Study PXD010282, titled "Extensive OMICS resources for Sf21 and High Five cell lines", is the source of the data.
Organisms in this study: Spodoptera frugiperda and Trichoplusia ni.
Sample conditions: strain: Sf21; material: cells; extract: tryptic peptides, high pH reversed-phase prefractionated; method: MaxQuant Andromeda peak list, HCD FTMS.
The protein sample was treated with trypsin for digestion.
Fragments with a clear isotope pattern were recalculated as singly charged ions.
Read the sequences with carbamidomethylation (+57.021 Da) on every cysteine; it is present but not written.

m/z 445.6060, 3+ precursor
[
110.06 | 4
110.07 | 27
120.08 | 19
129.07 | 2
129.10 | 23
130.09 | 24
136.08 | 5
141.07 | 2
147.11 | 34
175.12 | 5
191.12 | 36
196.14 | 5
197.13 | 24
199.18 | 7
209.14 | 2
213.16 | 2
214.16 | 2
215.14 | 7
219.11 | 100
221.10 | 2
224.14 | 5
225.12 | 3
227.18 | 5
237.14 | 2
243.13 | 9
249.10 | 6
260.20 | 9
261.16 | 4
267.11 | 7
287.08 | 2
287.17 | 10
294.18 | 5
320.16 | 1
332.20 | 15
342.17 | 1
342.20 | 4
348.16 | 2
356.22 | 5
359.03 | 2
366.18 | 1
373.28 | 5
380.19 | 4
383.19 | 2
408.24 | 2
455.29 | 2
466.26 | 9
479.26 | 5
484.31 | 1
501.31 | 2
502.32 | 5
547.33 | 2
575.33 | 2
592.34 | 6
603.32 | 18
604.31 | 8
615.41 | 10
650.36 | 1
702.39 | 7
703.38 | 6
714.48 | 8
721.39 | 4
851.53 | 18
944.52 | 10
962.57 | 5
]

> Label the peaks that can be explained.
y(1) 147.11
y(2) 260.20
y(3) 373.28
y(4) 502.32
y(5) 615.41
y(6) 714.48
y(7) 851.53
y(9)^2 547.33
y(1)-18 129.10
y(1)-17 130.09
y(4)-18 484.31
y(8)-18 962.57
b(2)-18 224.14
b(2)-17 225.12
b(4)-18 466.26
b(5)-18 603.32
b(5)-17 604.31
b(6)-18 702.39
b(6)-17 703.38
b(7)-18^2 408.24
b(8)-18 944.52
a(2) 214.16
internal VIE 342.20
internal EHV-18 348.16
internal LLE 356.22
internal EHV 366.18
internal LEH 380.19
internal VIEL 455.29
internal LEHV 479.26
imm(H) 110.07

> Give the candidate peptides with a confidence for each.
QLLEHVIELLK
Confidence in the match: 0.99

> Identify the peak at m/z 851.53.
The peak at m/z 851.53 is the ion y(7), which here means the last 7 residues (HVIELLK), charge 1+.